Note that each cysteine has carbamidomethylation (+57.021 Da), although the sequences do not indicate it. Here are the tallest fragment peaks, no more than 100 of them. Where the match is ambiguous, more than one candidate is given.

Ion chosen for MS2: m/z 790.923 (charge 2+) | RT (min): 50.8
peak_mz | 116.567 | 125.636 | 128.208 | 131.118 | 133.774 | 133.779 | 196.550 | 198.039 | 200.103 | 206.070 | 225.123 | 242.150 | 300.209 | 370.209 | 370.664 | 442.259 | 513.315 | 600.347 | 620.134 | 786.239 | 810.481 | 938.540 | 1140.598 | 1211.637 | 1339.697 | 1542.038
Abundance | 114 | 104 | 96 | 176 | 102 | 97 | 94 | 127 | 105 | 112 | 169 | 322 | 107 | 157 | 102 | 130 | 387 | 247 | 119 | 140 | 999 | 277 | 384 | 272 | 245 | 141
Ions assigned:
m/z 513.32: y4
m/z 600.35: y5 +S
m/z 810.48: y7 +PL
m/z 938.54: y8 +Q
m/z 1140.60: y10 +SD
m/z 1211.64: y11 +A
m/z 1339.70: y12 +Q
m/z 242.15: b2 +IQ
m/z 370.21: b3 +Q
m/z 225.12: b2-NH3
m/z 200.10: int(QA)
Peptide: IQQASDQPLSPQLR
How sure: 99%
Mods: none
Molecular formula: C67H113N21O23
Calculated monoisotopic mass: 1579.8318 Da
Protein match: long-chain-fatty-acid--CoA ligase (LOC115579707, A0A671Y3E7)
Precursor neutral mass: 1579.831 Da
Residues the ladder does not order: I1-Q2, S5-D6, P8-L9, P11-R14

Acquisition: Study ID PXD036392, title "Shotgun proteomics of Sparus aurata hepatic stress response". The origin of the sample is Sparus aurata. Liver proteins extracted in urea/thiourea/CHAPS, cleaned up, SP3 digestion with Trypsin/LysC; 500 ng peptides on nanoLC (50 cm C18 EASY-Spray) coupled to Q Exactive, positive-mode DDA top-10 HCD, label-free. Sample conditions: material: liver; trial: overcrowding; time: 54 days. Protein digestion was performed with trypsin. Instrument | Q Exactive.